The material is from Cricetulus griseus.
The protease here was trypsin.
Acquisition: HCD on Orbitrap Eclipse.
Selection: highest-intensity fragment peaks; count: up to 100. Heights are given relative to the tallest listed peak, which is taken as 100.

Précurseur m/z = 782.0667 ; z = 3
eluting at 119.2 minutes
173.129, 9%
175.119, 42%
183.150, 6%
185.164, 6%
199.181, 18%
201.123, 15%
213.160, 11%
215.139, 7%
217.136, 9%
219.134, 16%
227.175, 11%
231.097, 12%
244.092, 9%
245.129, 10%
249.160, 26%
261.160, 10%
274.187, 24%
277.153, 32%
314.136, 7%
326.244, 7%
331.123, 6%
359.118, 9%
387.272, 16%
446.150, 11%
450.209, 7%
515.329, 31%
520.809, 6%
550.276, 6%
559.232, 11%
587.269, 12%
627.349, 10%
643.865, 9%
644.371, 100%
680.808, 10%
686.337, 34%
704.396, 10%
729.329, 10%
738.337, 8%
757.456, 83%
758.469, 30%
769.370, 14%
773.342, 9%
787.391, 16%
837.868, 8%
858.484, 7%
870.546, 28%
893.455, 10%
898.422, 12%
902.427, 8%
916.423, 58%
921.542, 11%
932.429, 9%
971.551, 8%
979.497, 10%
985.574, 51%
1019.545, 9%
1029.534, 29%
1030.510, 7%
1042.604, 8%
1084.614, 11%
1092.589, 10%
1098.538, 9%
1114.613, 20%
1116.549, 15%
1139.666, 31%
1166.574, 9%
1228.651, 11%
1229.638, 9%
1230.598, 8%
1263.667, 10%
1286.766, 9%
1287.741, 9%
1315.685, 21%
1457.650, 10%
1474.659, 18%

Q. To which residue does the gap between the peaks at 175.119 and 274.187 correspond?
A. The interval measures 99.068 and matches valine (V), residue mass 99.068.

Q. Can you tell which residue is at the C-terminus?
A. R, arginine.

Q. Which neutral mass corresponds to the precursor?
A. 2343.178 Da; that is (m/z − 1.00728) times 3.

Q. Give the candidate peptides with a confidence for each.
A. KDDLDVTELSNEDLLEQLVR
Confidence: 99%
Other contenders: none

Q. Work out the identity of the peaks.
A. internal VT-CO (173.129), y1 (175.119), internal LV-CO (185.164), internal LL-CO (199.181), internal VT (201.123), internal LV (213.160), internal LL (227.175), internal TE (231.097), internal NE (244.092), y2 (274.187), internal NED (359.118), y3 (387.272), internal SNED (446.150), b8-NH3(2+) (450.209), y4 (515.329), b5 (587.269), y5-NH3 (627.349), y5 (644.371), b6 (686.337), b13-NH3(2+) (729.329), y6 (757.456), b7-H2O (769.370), b7 (787.391), y7 (870.546), b8-H2O (898.422), b8 (916.423), y8 (985.574), b10-H2O (1098.538), y9 (1114.613), b10 (1116.549), y10 (1228.651), b11 (1230.598), y11 (1315.685), b13-NH3 (1457.650), b13 (1474.659)